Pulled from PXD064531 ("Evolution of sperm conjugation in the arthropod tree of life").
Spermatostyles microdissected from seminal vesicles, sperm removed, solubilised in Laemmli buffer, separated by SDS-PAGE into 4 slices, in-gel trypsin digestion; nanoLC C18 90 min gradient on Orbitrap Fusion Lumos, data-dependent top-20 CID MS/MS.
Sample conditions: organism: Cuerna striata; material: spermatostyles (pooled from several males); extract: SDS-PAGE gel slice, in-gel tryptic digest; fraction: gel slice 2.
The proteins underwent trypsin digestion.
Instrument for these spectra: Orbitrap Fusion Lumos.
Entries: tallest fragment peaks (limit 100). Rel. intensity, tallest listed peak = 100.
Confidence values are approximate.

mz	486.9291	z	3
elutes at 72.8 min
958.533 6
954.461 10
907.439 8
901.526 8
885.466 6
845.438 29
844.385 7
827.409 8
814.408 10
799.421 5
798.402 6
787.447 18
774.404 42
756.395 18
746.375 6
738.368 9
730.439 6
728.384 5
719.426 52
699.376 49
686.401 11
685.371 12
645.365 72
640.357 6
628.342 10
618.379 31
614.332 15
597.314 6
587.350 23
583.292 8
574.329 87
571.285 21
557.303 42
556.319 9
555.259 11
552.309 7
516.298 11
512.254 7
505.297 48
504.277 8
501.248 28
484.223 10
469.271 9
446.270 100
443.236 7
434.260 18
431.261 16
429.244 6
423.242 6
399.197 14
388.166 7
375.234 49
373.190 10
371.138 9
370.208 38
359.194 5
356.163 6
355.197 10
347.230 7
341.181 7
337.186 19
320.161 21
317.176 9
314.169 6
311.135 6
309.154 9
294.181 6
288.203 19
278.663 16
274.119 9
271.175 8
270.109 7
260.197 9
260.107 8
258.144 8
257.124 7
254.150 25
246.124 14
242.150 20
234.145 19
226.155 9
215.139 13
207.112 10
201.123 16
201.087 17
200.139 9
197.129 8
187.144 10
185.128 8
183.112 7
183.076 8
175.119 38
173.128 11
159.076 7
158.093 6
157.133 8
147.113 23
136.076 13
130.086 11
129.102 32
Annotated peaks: internal LA-CO 157.133; y1-NH3 158.093; internal AS 159.076; internal SL-CO 173.128; y1 175.119; internal AE-H2O 183.076; internal SL-H2O 183.112; internal LA 185.128; internal AE 201.087; internal SL 201.123; b2 242.150; internal QQ 257.124; internal QM 260.107; y2-NH3 271.175; y5-H2O²⁺ 278.663; y2 288.203; internal LAE 314.169; b3 370.208; internal QML 373.190; y3 375.234; internal QQM 388.166; y4-NH3 429.244; y4 446.270; b4-NH3 484.223; b4 501.248; y5-H2O 556.319; y5-NH3 557.303; y5 574.329; b5-NH3 597.314; b5 614.332; y6-NH3 628.342; y6 645.365; b6 685.371; y7-H2O 756.395; y7 774.404; b7 814.408; y8 845.438; y9 958.533
ID: LQQMLAEAQASLR, 0.99
Modified residues: none | Formula: C61H107N19O20S | Error: -0.4 ppm | Matched intensity: 50% | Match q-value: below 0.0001 | Order not fixed by the main ion series: L1-Q2